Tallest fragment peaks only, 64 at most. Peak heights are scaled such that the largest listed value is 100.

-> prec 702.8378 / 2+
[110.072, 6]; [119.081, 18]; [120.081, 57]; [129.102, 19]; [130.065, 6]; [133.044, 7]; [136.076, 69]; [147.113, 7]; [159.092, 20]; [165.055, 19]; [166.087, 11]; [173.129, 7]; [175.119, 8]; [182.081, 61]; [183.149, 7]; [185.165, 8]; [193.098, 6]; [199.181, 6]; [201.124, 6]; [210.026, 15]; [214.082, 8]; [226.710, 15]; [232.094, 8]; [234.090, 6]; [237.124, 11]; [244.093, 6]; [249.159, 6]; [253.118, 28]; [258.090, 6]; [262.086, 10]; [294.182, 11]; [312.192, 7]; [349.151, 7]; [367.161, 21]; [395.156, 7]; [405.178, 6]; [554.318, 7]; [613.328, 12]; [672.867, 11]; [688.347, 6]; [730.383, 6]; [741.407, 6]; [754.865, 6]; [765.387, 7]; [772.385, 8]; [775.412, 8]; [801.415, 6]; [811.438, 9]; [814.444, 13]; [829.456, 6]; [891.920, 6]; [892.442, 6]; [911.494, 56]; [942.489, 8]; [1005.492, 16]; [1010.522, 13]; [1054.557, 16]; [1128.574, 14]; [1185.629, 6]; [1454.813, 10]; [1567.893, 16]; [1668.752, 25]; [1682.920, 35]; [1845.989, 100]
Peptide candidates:
#1 SSGYPLTIEGFAY (90%)
Mods: none
Precursor error: +0.1 ppm
Matched intensity: 34%
Organism: Homo sapiens
Ions assigned: 136.076 is imm(Y), 182.081 is y1, 120.081 is imm(F), 253.118 is y2, 367.161 is a4, 1005.492 is b10, 1010.522 is y9, 294.182 is int(PLT-H2O), 232.094 is b3, 214.082 is b3-H2O, 312.192 is int(PLT), 554.318 is int(PLTIE), 395.156 is b4, 405.178 is int(SGYP), 801.415 is b8-H2O

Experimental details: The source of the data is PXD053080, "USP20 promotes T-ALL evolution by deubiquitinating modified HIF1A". The material is from Homo sapiens. The study asks which substrates the deubiquitinase USP20 binds in T-cell acute lymphoblastic leukemia, with HIF1A as the candidate. Sample conditions: material: cell lysate immunoprecipitate; genotype: USP20-Flag overexpression; treatment: control IgG pull-down. Proteins were subjected to digestion with trypsin. The measurements were made on Orbitrap Exploris 480. Note that fragments of known charge are reported as if singly charged.